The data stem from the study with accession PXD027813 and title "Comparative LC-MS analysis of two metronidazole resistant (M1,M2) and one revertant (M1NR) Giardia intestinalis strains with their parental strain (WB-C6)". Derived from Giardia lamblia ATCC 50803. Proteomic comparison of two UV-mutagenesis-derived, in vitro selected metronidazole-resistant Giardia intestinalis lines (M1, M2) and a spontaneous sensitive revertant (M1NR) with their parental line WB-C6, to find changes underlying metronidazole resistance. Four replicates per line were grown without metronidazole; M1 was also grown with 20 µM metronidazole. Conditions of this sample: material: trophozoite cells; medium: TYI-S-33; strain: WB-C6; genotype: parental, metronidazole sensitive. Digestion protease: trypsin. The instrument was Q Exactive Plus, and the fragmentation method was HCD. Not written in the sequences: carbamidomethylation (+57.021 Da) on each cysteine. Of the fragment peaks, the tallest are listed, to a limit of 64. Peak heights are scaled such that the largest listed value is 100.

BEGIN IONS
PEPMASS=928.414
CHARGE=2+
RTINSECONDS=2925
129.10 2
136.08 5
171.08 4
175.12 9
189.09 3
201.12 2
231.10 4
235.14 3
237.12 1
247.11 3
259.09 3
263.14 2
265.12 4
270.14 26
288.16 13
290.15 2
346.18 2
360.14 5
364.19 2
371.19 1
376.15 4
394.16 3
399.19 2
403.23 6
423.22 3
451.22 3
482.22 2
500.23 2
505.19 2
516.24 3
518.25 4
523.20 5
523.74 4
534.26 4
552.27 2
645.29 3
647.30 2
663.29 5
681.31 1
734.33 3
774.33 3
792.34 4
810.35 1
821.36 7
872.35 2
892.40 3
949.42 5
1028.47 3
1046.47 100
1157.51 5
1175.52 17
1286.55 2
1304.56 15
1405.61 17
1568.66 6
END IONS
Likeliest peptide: STVYTEEPGASSEDLDR, 0.99
Calculated mass: 1854.8119 Da
Explained intensity: 94%
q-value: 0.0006
From protein: Axoneme-associated protein GASP-180 (GL50803_0061565, A0A644EY22)
Position in protein: 783-799
Species: Giardia intestinalis
Measured neutral mass: 1854.813 Da
Cleavage: one end was not made by the enzyme
Peak annotations:
136.08 → imm. Y
171.08 → b2-H2O
175.12 → y1
189.09 → b2
201.12 → int(TV)
231.10 → int(TE)
235.14 → int(VY-CO)
237.12 → int(YT-CO)
247.11 → int(YT-H2O)
259.09 → int(EE)
263.14 → int(VY)
265.12 → int(YT)
270.14 → b3-H2O
288.16 → b3
290.15 → y2
346.18 → int(TVY-H2O)
360.14 → int(TEE)
364.19 → int(TVY)
376.15 → int(YTE-H2O)
394.16 → int(YTE)
403.23 → y3
423.22 → a4
451.22 → b4
518.25 → y4
523.20 → int(YTEE)
523.74 → y10^2
534.26 → b5-H2O
552.27 → b5
647.30 → y5
663.29 → b6-H2O
681.31 → b6
734.33 → y6
792.34 → b7-H2O
810.35 → b7
821.36 → y7
892.40 → y8
949.42 → y9
1028.47 → y10-H2O
1046.47 → y10
1157.51 → y11-H2O
1175.52 → y11
1286.55 → y12-H2O
1304.56 → y12
1405.61 → y13
1568.66 → y14